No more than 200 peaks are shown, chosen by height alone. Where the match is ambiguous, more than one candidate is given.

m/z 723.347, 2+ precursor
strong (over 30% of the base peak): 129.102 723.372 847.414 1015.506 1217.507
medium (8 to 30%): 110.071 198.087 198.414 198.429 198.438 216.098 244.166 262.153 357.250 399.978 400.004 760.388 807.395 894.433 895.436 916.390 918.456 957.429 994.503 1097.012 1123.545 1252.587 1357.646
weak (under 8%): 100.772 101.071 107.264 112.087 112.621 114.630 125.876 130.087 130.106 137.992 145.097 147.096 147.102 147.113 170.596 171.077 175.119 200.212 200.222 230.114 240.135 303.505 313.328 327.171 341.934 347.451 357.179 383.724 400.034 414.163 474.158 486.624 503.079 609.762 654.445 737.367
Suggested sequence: QSTNPASDSNSPLK 99%
Mods: none
Formula: C58H96N18O25
Theoretical neutral mass: 1444.6794 Da
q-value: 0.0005
Precursor neutral mass: 1444.679 Da
Residues the ladder does not order: Q1-S2, T3-N4, D8-S11, P12-L13
Fragment annotation:
ion	m/z
a1	101.071
y1-18	129.102
y1-17	130.087
y1-18 iso1	130.106
y1	147.113
b2-18	198.087
b2	216.098
y3	357.250
b4-17	414.163
y7	760.388
y8	847.414
y9	918.456
y10	1015.506

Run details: Organism(s): Schistosoma mansoni. Recorded for this sample: material: esophageal fragment; time: adult, 45 days after mouse infection. The peptides result from digestion with trypsin.